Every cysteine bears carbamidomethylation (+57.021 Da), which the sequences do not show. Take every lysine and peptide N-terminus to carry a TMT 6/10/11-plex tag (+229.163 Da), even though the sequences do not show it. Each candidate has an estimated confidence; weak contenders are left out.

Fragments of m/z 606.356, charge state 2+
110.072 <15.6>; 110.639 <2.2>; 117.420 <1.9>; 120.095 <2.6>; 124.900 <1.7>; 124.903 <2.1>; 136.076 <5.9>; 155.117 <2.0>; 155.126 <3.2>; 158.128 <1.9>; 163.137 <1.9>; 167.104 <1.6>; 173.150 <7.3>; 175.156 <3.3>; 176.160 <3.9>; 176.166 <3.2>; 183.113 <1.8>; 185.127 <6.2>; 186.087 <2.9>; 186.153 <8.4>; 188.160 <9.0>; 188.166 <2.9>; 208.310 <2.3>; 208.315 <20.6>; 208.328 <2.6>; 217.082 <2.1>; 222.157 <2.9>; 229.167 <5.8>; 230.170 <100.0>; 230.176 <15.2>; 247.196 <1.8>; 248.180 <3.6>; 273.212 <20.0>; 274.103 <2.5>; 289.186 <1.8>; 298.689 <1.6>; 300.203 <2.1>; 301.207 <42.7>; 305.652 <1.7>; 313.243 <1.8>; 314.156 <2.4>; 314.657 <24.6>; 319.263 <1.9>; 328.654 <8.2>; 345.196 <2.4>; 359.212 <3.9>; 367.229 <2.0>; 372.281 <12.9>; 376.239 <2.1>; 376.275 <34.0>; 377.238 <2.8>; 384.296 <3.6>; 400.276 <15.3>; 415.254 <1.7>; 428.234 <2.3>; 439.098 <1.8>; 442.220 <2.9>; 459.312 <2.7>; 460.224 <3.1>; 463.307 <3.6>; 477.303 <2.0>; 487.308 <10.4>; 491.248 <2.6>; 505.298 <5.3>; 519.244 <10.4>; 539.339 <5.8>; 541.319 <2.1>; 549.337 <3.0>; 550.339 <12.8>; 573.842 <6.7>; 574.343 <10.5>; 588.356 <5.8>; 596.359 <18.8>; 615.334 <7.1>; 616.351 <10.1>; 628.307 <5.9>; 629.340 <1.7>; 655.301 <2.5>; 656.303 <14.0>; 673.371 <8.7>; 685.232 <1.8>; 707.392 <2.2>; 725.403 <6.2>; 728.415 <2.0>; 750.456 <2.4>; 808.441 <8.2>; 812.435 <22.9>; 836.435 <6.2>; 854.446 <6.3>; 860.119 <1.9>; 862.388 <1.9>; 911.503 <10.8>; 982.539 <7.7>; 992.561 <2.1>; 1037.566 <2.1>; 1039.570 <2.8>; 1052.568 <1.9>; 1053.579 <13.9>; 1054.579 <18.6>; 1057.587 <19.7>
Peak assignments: 376.275 (y1), 539.339 (y2), 596.359 (y3), 725.403 (y4), 812.435 (y5), 911.503 (y6), 301.207 (b1), 400.276 (b2), 487.308 (b3), 616.351 (b4), 673.371 (b5), 836.435 (b6), 707.392 (y4-18), 273.212 (a1), 372.281 (a2), 459.312 (a3), 588.356 (a4), 808.441 (a6), 274.103 (internal SEG), 136.076 (imm. Y), 230.170 (intact tag)
Peptide matches:
#1 AVSEGYK (99%)
Modified residues: only the fixed ones; Chemical formula: C49[13C]8H92N10[15N]2O16; Calculated mass: 1210.6963 Da; Share of listed intensity explained: 47%; Cleavages seen: 6 of 6; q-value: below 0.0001; Protein match: Cytidine deaminase (CDA, P32320); Protein positions: 74-80; Precursor neutral mass: 1210.697 Da; Residues whose order the peaks leave open: none

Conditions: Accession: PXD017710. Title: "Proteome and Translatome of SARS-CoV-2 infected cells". organism=Homo sapiens. Experimental condition: run type: fraction series; material: cells; fraction: 3. Enzyme used for proteolysis: trypsin. The measurements used Q Exactive HF as the mass spectrometer and HCD for fragmentation.